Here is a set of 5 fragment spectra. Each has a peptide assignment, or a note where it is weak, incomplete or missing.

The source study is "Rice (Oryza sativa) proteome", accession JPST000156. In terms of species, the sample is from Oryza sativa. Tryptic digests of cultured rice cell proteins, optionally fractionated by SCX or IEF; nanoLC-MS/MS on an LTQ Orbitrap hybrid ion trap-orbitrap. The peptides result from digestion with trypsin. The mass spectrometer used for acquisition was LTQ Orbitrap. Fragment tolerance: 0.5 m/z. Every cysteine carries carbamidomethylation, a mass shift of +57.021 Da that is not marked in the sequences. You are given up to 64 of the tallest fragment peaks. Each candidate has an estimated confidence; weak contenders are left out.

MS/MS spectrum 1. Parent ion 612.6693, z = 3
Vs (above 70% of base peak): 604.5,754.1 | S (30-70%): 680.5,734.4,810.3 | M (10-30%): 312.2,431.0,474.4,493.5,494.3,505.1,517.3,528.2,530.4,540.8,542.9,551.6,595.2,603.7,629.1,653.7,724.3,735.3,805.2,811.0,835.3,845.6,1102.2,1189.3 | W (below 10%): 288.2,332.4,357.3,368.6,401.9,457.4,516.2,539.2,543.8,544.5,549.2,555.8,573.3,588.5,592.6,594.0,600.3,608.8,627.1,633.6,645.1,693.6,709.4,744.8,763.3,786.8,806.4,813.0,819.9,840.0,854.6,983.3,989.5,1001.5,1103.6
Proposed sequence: VVLFAVPGAFTPTCTQK - 90%
Ion assignments: 734.4 y6 | 835.3 y7 | 555.8 y10++ | 604.5 y11++ | 653.7 y12++ | 312.2 b3 | 629.1 b6 | 1001.5 b10 | 551.6 b11++ | 600.3 b12++ | 845.6 b16++ | 595.2 y11-H2O++ | 810.3 y15-H2O++ | 983.3 b10-H2O | 542.9 b11-H2O++ | 680.5 y13-H2O++ or y13-NH3++ | 735.3 y6 isotope

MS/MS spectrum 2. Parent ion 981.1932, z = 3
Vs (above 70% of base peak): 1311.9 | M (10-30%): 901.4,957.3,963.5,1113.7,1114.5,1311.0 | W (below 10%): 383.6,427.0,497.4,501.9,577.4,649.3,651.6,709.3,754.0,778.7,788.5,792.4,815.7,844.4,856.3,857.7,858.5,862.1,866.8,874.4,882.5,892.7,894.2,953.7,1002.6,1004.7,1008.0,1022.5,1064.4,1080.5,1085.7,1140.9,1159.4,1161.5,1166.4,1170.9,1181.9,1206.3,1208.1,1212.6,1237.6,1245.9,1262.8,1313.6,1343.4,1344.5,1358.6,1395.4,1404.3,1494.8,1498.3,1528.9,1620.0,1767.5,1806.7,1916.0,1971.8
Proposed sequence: CCPNAIVNVISNPVNSTVPIAAEVFKK - 90%
Ion assignments: 792.4 y7 | 1002.6 y9 | 857.7 y16++ | 957.3 y18++ | 1064.4 y20++ | 1113.7 y21++ | 1262.8 y24++ | 1311.0 y25++ | 901.4 y17++ or a8

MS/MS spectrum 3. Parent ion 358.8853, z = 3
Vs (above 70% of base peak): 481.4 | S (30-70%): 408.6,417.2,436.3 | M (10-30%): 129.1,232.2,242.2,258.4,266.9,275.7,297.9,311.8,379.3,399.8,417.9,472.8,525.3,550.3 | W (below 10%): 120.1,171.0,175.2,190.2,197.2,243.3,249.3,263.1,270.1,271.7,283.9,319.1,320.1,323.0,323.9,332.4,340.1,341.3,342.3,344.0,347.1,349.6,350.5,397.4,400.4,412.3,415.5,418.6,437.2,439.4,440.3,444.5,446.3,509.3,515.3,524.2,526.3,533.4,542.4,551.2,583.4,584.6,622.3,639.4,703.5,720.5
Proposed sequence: IKIGINGFGR - 90%
Ion assignments: 175.2 y1 | 232.2 y2 | 379.3 y3 | 436.3 y4 | 550.3 y5 | 275.7 y5++ | 332.4 y6++ | 720.5 y7 | 417.2 y8++ | 481.4 y9++ | 242.2 b2 | 412.3 b4 | 525.3 b5 | 639.4 b6 | 120.1 imm(F) | 437.2 y4 isotope | 526.3 b5 isotope | 551.2 y5 isotope

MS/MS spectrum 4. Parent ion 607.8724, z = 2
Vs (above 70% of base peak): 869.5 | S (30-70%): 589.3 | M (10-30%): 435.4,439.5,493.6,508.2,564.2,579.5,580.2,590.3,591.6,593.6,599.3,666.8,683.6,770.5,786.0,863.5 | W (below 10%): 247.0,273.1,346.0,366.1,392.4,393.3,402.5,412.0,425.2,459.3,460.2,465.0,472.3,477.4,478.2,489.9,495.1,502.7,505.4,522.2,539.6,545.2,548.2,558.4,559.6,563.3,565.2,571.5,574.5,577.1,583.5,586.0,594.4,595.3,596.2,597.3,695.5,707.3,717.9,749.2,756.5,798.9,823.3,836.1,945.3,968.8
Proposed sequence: VFVPLTVGGGIR - 60%
Ion assignments: 459.3 y5 | 869.5 y9 | 435.4 y9++ | 968.8 y10 | 247.0 b2 | 756.5 b7 | 425.2 b4-H2O

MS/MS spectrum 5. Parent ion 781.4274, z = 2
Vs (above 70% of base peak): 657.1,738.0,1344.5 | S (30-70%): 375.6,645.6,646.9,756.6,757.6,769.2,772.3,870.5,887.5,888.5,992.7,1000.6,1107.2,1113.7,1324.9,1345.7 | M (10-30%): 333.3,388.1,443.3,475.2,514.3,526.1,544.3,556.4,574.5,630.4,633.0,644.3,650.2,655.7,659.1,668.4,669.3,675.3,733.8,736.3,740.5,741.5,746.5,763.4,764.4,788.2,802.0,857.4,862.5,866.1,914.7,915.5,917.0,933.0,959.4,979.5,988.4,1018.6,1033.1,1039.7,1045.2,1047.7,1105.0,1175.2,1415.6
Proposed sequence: (pyro)-QLYSSIIEALKDAK - 98%
Ion assignments: 333.3 y3 | 574.5 y5 | 645.6 y6 | 887.5 y8 | 1000.6 y9 | 388.1 b3 | 475.2 b4 | 675.3 b6 | 788.2 b7 | 988.4 b9 | 1344.5 b12 | 1415.6 b13 | 443.3 y4-H2O | 556.4 y5-H2O | 544.3 b5-H2O or y10++ | 772.3 p-H2O++ | 888.5 y8 isotope | 1345.7 b12 isotope